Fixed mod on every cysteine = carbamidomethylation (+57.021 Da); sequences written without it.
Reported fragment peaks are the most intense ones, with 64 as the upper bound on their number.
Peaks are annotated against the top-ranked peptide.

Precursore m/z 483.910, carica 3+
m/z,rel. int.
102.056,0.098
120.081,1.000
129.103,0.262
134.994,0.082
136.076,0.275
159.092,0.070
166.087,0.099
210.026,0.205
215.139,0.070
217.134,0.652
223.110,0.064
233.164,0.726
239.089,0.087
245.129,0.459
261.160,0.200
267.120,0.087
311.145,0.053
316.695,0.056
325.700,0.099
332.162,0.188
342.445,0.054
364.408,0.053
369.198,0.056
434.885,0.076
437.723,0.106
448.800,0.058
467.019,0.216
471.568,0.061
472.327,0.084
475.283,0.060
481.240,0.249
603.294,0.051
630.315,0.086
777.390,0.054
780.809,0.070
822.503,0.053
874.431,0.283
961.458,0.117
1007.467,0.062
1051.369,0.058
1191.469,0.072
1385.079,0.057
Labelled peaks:
369.198 y3 +HGR
630.315 y5 +FN
777.390 y6 +F
874.431 y7 +P
437.723 y7++
961.458 y8 +S
481.240 y8++
603.294 y10++ +PF
434.885 y11+++ +P
245.129 b2 +FP
217.134 a2
332.162 int. PFS
120.081 immonium F
Likeliest peptide: FPPFSPFFNHGR, high
Share of listed intensity explained: 49%

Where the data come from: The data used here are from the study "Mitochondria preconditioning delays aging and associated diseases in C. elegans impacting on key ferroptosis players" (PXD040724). Taxonomy: Caenorhabditis elegans. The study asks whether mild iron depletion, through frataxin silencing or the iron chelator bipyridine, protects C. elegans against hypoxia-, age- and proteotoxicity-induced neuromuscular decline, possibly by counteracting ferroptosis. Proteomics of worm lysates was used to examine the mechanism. About 4000 worms per sample lysed with a TissueLyser II, in-solution tryptic digestion, micro-SPE clean-up, LC-MS/MS on a Q Exactive. The sample: material: whole worms; extract: tryptic digest of worm lysate. Proteins were digested with trypsin. The measurements were made on Q Exactive.